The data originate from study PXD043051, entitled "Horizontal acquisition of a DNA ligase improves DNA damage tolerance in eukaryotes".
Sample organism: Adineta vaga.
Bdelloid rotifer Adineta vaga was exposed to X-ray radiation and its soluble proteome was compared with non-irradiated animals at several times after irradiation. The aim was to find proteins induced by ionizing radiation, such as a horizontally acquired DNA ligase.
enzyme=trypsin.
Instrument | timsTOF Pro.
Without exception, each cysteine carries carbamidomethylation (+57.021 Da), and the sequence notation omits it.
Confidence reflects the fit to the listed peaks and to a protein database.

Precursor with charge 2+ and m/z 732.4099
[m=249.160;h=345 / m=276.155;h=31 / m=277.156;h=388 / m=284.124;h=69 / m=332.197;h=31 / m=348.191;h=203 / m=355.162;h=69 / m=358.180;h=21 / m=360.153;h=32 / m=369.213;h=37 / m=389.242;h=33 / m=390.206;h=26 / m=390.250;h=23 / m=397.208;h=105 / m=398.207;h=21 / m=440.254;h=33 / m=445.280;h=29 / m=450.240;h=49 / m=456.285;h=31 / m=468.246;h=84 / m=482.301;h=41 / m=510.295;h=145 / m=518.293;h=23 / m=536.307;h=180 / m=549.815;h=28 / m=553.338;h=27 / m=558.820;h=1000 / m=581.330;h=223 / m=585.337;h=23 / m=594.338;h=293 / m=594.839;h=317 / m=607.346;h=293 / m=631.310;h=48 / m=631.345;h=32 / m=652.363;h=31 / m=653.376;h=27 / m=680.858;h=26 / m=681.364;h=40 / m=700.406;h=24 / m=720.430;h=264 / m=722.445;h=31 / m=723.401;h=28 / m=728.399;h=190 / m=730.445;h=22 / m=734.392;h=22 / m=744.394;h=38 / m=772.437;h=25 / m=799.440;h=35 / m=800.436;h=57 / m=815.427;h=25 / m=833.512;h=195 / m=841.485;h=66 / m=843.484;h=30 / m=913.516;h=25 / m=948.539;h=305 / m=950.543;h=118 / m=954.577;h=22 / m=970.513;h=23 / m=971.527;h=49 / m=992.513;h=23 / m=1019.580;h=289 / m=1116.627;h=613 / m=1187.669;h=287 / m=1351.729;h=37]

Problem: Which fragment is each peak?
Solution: [(276.16, "y2"), (389.24, "y3"), (536.31, "y4"), (607.35, "y5"), (720.43, "y6"), (833.51, "y7"), (948.54, "y8"), (1019.58, "y9"), (510.30, "y9^2"), (1116.63, "y10"), (558.82, "y10^2"), (1187.67, "y11"), (594.34, "y11^2"), (277.16, "b2"), (348.19, "b3"), (631.31, "b6"), (744.39, "b7"), (518.29, "y4-H2O"), (549.82, "y10-H2O^2"), (585.34, "y11-H2O^2"), (249.16, "a2"), (723.40, "precursor-H2O^2"), (284.12, "internal PAD"), (332.20, "internal IAF"), (355.16, "internal APAD"), (390.21, "internal FIE"), (397.21, "internal PADL"), (445.28, "internal LIAF"), (581.33, "internal PADLIA"), (594.84, "y11^2+i")]

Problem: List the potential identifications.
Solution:
- LYAPADLIAFIEK (confidence 0.99)

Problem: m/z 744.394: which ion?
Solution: The peak at m/z 744.394 comes from b7, that is, the first 7 residues (LYAPADL), charge 1+.

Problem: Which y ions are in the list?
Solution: y2, y3, y4, y5, y6, y7, y8, y9, y10 and y11.

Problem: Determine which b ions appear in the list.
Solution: b2, b3, b6 and b7.

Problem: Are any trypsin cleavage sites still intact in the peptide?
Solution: Count: 0.